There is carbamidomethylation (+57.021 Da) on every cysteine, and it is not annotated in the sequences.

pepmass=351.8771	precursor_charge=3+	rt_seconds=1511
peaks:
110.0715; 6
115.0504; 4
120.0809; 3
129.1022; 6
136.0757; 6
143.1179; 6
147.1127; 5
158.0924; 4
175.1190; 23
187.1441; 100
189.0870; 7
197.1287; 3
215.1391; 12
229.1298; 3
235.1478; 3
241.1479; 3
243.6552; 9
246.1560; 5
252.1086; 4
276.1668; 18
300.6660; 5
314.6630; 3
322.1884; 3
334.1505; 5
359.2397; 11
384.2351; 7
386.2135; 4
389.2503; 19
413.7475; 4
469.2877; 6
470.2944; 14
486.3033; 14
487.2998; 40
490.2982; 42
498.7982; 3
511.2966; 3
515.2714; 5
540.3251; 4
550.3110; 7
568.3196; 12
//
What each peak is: 115.0504 is b2, 158.0924 is y1-NH3, 175.1190 is y1, 241.1479 is b5^2, 243.6552 is y4^2, 276.1668 is y2, 384.2351 is b4, 389.2503 is y3, 413.7475 is y7^2, 470.2944 is y8^2, 486.3033 is y4, 498.7982 is y9^2, 540.3251 is a6, 550.3110 is b6-H2O, 568.3196 is b6
Candidates, best first:
  GGLRPSPITR, probability 99%
Calculated mass: 1052.6091 Da | Error: +0.4 ppm | Cleavages seen: 9 of 9 | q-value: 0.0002 | Taxon: Phaffia rhodozyma | Order not shown by the fragments: none

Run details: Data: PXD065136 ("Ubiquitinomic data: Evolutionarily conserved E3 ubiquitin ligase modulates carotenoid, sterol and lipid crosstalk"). Origin (species): Phaffia rhodozyma. Sample conditions: strain: CBS 6938; genotype: wild type; material: cells; time: 12 h culture; extract: K-ε-GG ubiquitin remnant peptide enrichment. Enzymatic digestion was performed using trypsin. Fragmentation: HCD; instrument: Q Exactive HF-X.